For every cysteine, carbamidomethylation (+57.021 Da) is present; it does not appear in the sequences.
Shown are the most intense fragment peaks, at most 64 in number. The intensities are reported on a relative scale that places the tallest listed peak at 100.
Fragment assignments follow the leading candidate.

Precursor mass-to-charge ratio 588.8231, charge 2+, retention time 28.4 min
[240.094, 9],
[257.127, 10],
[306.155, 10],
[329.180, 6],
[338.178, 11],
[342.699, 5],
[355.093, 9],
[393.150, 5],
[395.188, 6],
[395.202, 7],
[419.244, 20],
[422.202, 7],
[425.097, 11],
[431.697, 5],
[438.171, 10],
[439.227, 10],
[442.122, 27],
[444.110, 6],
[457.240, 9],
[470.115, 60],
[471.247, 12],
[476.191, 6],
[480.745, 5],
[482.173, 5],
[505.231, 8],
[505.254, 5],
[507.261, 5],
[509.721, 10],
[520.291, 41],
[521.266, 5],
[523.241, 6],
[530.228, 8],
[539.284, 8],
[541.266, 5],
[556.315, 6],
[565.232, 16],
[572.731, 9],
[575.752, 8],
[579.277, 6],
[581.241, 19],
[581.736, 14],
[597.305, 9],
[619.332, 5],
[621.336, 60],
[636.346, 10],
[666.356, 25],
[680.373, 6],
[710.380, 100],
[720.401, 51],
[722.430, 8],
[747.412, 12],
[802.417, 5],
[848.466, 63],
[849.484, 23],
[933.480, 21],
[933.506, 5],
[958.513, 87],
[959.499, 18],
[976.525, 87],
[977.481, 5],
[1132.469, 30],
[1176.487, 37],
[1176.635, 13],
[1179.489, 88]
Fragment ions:
306.155	y2
419.244	y3
520.291	y4
621.336	y5
720.401	y6
848.466	y7
976.525	y8
329.180	b3
457.240	b4
556.315	b5
958.513	y8-H2O
959.499	y8-NH3
439.227	b4-H2O
539.284	b5-NH3
1176.635	p
Proposed peptide: TVQQVTTLMR (99%)
Molecular formula: C49H89N15O16S; Theoretical neutral mass: 1175.6332 Da; Error: -1.4 ppm; Backbone bonds with an ion: 7 of 9; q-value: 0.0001; From protein: Cation/multidrug efflux pump AcrB (acrB, A0A0H3CCS3); Location: 581-590; Order not shown by the fragments: T1-V2, M9-R10

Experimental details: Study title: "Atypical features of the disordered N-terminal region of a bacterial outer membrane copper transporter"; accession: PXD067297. The sample was obtained from Caulobacter vibrioides NA1000. The sample: strain: NA1000; medium: PYE. Enzyme used for proteolysis: trypsin. Mass spectrometer: timsTOF Pro.